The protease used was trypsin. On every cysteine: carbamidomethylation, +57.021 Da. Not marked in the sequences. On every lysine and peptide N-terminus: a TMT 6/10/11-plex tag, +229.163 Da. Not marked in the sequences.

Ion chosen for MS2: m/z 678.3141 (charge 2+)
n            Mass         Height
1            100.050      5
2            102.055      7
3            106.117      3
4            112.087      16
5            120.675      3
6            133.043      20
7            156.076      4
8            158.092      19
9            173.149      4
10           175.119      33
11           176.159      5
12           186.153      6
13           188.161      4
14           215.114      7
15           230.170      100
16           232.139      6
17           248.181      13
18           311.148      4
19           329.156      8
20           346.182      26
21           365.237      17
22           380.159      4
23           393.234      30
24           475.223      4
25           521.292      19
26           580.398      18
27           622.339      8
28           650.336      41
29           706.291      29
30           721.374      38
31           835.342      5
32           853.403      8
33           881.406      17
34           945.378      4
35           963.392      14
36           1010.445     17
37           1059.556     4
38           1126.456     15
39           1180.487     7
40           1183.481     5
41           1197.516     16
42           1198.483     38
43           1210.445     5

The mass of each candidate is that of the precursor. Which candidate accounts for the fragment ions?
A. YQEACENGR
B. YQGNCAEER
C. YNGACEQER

A, peptide YQEACENGR. The number of matched b and y ions is 13 for A, 5 for B and 3 for C.

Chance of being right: 0.99
Marked peaks: E immonium (102.055) | R-NH3 immonium (112.087) | C(cam) immonium (133.043) | y1-NH3 (158.092) | y1 (175.119) | y2-NH3 (215.114) | cleaved tag (230.170) | y2 (232.139) | y3-NH3 (329.156) | y3 (346.182) | a1 (365.237) | b1 (393.234) | y4 (475.223) | b2 (521.292) | a3 (622.339) | b3 (650.336) | y6 (706.291) | b4 (721.374) | y7 (835.342) | a5 (853.403) | b5 (881.406) | y8-H2O (945.378) | y8 (963.392) | b6 (1010.445)